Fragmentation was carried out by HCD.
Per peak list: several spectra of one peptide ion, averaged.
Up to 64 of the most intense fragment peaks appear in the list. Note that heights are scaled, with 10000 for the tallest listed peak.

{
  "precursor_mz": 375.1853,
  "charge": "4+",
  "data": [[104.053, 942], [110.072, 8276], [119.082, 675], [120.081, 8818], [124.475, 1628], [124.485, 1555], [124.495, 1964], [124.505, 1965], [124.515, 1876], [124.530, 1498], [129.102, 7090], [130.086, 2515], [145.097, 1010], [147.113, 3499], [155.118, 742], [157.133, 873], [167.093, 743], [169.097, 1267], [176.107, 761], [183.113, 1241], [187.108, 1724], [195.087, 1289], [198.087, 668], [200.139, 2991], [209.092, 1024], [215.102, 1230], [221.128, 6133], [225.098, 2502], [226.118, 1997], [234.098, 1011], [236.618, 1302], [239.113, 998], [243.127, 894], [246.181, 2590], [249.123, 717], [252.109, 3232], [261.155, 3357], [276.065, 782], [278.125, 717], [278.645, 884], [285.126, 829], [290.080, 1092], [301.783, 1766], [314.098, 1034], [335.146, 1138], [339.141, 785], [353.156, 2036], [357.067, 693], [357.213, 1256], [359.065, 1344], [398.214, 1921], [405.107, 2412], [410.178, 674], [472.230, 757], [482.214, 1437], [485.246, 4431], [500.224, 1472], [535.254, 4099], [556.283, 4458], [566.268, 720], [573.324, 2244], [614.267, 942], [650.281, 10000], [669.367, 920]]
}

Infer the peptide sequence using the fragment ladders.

The uncharged mass of the precursor at m/z 375.1853 (4+) is 1496.712 Da.

The y-ion series, read from the C-terminus, with a start of 19.018 (water plus a proton):
y1 147.113: +128.095 = K
y2 261.155: +114.042 = N
y3 398.214: +137.059 = H
y4 485.246: +87.032 = S
y5 556.283: +71.037 = A
y6 669.367: +113.084 = L/I
End of the y ladder to MH+: 828.35 = a gap that this step does not resolve

The b series goes from the N-terminus, and its starting value is a proton (1.007):
b 252.109: +251.102 = possibly H + N
b 353.156: +101.047 = T
b 500.224: +147.068 = F
b 614.267: +114.043 = N

From b 614.267, y 669.367 and the neutral mass: 215.09 = possibly N + T, or Q + S

Result: <251.102>TFN<215.09>LASHNK, incomplete where a mass is shown. Any L could be I.

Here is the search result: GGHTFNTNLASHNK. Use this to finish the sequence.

251.102: GGH, 251.102 by calculation
215.09: TN, 215.091 by calculation
Total: 1496.712 Da calculated, 1496.712 Da from the precursor.

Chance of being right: 99%
Ion assignments:
y1	147.113
y2	261.155
y3	398.214
y4	485.246
y4++	243.127
y5	556.283
y5++	278.645
y6	669.367
b3	252.109
b4	353.156
b5	500.224
b6	614.267
y1-H2O	129.102
y1-NH3	130.086
b3-H2O	234.098
b4-H2O	335.146
b5-H2O	482.214
a5	472.230
internal SHN	339.141
internal ASHN	410.178
imm. H	110.072
imm. F	120.081